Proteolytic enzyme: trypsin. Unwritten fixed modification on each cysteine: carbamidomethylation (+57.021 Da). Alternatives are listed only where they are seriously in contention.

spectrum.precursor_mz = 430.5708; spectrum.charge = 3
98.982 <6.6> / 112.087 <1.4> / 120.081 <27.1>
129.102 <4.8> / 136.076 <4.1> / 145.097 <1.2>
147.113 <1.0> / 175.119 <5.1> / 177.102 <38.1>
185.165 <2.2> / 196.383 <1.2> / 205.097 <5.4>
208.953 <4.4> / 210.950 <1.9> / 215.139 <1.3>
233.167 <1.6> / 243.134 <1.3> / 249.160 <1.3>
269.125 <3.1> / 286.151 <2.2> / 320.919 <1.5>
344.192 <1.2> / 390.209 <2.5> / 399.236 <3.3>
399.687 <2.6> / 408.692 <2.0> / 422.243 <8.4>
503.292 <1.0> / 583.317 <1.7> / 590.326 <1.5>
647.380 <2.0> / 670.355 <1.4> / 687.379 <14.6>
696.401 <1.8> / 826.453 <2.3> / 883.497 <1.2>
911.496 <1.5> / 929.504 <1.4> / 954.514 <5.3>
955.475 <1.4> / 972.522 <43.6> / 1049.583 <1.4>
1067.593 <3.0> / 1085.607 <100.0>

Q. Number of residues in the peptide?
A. It has 11 residues.

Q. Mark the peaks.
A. 175.119 -> y1 +R; 390.209 -> y3 +SQ; 503.292 -> y4 +L; 590.326 -> y5 +S; 687.379 -> y6 +P; 344.192 -> y6^2+; 422.243 -> y7^2+ +R; 972.522 -> y8 +E; 1085.607 -> y9 +I; 205.097 -> b2 +GF; 286.151 -> y2-NH3; 670.355 -> y6-NH3; 826.453 -> y7-NH3; 954.514 -> y8-H2O; 1067.593 -> y9-H2O; 177.102 -> a2; 215.139 -> internal IE-CO; 243.134 -> internal IE; 399.236 -> internal IER; 112.087 -> imm. R-NH3; 120.081 -> imm. F

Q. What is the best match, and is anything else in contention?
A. GFIERPSLSQR (prob. 0.99)

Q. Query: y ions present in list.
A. y1, y3, y4, y5, y6, y7, y8 and y9.

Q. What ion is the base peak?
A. The annotation at m/z 1085.607 is y9, which stands for the last 9 residues (IERPSLSQR), charge 1+.

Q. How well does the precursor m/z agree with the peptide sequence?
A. The error is +1.4 ppm, given a calculated m/z of 430.5702.

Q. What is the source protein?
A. non-specific serine/threonine protein kinase (SMACR_03569, A0A8S8ZZB4), residues 270 to 280.